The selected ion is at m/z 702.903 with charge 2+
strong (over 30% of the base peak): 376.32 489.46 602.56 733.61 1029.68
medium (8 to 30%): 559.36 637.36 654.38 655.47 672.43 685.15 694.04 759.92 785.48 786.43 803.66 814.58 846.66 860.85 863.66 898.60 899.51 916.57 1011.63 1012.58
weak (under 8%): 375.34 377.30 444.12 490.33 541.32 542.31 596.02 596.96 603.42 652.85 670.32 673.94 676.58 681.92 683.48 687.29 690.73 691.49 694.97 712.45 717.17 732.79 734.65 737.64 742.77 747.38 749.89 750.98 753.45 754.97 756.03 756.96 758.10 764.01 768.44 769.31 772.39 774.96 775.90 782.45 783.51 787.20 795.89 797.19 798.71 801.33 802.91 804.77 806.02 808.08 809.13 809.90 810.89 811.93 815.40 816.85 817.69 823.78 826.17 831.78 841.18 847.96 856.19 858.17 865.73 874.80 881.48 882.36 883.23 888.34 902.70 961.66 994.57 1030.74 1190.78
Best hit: TLDNDIMLIK(+229.16), secure, 99%
Modified residues: a TMT 6/10/11-plex tag on K10 | Matched intensity: 58% | Cleavages seen: 7 of 9 | Measured neutral mass: 1403.791 Da | Order taken from the database: T1-L2, D3-N4
Fragment assignments: y1 (376.32), y2 (489.46), y3 (602.56), y4 (733.61), y5 (846.66), y6 (961.66), y8 (1190.78), b5 (559.36), b6 (672.43), b8 (916.57), b9 (1029.68), b5-18 (541.32), b6-18 (654.38), b6-17 (655.47), b7-18 (785.48), b7-17 (786.43), b8-18 (898.60), b9-18 (1011.63), precursor-18^2 (694.04), y1 iso1 (377.30), y2 iso1 (490.33), y3 iso1 (603.42), y4 iso1 (734.65), b9 iso1 (1030.74)

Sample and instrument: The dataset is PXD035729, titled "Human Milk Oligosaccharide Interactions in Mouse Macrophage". Derived from Mus musculus. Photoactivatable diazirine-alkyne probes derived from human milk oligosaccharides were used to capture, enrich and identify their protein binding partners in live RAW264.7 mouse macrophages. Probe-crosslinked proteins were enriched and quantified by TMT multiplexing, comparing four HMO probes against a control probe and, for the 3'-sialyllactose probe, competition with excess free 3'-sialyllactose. Peptides were generated by digestion with trypsin. These are CID spectra. Fragment m/z values are accurate only to about 0.5.